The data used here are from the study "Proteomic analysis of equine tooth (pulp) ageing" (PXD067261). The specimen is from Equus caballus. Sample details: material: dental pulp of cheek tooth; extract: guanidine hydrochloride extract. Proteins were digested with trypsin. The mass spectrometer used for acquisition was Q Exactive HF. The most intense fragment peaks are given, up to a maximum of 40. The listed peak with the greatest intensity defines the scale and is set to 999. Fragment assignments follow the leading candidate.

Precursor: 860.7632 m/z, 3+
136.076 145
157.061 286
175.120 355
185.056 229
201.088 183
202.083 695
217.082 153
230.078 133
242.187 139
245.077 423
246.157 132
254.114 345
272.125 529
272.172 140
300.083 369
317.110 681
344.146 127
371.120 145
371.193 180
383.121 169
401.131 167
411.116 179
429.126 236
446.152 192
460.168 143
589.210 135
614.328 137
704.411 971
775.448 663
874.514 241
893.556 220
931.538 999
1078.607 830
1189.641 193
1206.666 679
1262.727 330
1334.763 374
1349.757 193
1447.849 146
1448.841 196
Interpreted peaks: y1 = 175.12 | y2 = 246.16 | y6 = 704.41 | y7 = 775.45 | y8 = 874.51 | y9 = 931.54 | y10 = 1078.61 | y11 = 1206.67 | y12 = 1334.76 | y13 = 1447.85 | b2 = 202.08 | b3 = 317.11 | b4 = 446.15 | y11-NH3 = 1189.64 | b2-NH3 = 185.06 | b3-NH3 = 300.08 | b4-NH3 = 429.13 | int. AE = 201.09 | int. DE-CO = 217.08 | int. ND = 230.08 | int. LK = 242.19 | int. DE = 245.08 | int. AAE-H2O = 254.11 | int. AAE = 272.13 | int. DEV = 344.15 | y13 13C = 1448.84
ID: SNDEVDDSAAELKQFGVAPFTIAR, probability 0.99
Molecular formula: C112H174N30O40
Theoretical neutral mass: 2579.2504 Da
Precursor mass error: +6.7 ppm
Cleavages seen: 13 of 23
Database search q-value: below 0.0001
From protein: Collagen alpha-3(VI) chain (COL6A3, A0A5F5PTP6)
Location: 1454-1477
Protein's organism: Equus caballus
Order not shown by the fragments: S1-N2, V5-E11, P19-I22